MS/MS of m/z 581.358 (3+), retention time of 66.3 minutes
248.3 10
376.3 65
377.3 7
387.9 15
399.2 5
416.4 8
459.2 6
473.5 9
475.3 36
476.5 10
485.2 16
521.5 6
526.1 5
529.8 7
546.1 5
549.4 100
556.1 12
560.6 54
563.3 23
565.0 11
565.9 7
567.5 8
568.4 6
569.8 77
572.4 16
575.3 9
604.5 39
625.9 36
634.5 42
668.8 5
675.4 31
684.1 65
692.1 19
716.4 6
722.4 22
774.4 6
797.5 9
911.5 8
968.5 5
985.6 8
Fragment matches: b9^2+ 569.8 | b11^2+ 684.1 | y1 376.3 | b10^2+ 634.5 | y3 604.5 | y2 475.3 | b3 or b8^2+ 485.2 | y4^2+ 387.9 | b4 556.1 | y6^2+ 473.5 | b6 797.5 | b7 911.5 | y5^2+ 416.4 | y7^2+ 529.8 | y1 M+1 377.3 | y4 774.4 | b8 968.5 | b6^2+ 399.2
Best candidate: (+229.16)-AAIAQLNGK(+42.01)EVK(+229.16) [very high, 99%]
Mods: a TMT 6/10/11-plex tag on the N-terminus, acetylation on K9 and a TMT 6/10/11-plex tag on K12
Elemental formula: C72[13C]8H138N18[15N]2O22
Monoisotopic mass: 1741.0504 Da
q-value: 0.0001
Source protein: RNA-binding protein 14 (RBM14, Q96PK6)
Protein's organism: Homo sapiens
Residues whose order the peaks leave open: A1-A4

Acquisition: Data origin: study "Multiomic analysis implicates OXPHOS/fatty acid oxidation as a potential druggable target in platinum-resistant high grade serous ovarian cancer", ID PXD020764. Taxon: Homo sapiens. The sample: material: cells; health: high grade serous ovarian cancer; extract: acetyl-lysine peptide enrichment (acetylome); multiplexed conditions: cell line pairs (platinum-sensitive and resistant), carboplatin 8 h, 24 h or vehicle, plus bridge channel. Cleavage enzyme: trypsin. The mass spectrometer used was Orbitrap Fusion, with CID as the fragmentation method. Fragment masses are of low resolution, good to about 0.5 m/z.